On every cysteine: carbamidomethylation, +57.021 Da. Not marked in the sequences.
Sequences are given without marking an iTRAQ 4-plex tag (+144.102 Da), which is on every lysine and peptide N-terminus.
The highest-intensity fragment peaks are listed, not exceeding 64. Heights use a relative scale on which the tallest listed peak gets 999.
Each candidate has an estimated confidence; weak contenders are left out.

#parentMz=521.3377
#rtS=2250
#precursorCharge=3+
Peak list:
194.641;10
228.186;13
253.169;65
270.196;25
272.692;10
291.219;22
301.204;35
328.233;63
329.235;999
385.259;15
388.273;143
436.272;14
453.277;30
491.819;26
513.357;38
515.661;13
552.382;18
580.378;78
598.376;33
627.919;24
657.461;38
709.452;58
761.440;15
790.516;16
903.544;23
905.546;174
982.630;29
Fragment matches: 291.219 is y1 +K, 388.273 is y2 +P, 194.641 is y2^2, 272.692 is y3^2 +R, 657.461 is y4 +L, 329.235 is y4^2, 982.630 is y7 +PLD, 491.819 is y7^2, 627.919 is y8^2 +K, 580.378 is b2 +YK, 790.516 is b4 +PL, 905.546 is b5 +D, 453.277 is b5^2, 552.382 is a2, 515.661 is prec-NH3^3, 270.196 is int(LR), 598.376 is int(KPLD)
Proposed sequence: YKPLDLRPK
Probability: 90%
Molecular formula: C65[13C]9H124N17[15N]3O16
Calculated monoisotopic mass: 1560.9717 Da
Precursor mass error: +12.5 ppm
Explained intensity: 83%
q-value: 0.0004
Protein match: Large ribosomal subunit protein uL29 (RPL35, P42766)
Observed mass: 1560.991 Da
Stretches of unproven order: P3-L4

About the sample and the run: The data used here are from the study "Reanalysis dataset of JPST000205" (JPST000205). Taxonomy: Homo sapiens. Sample details: strain: HCT116; material: cells; health: colorectal cancer; itraq mix: metastatic clone (116, 117) vs non-metastatic parent clone (114, 115). The enzyme used for digestion was trypsin. Mass spectrometer: LTQ Orbitrap Velos.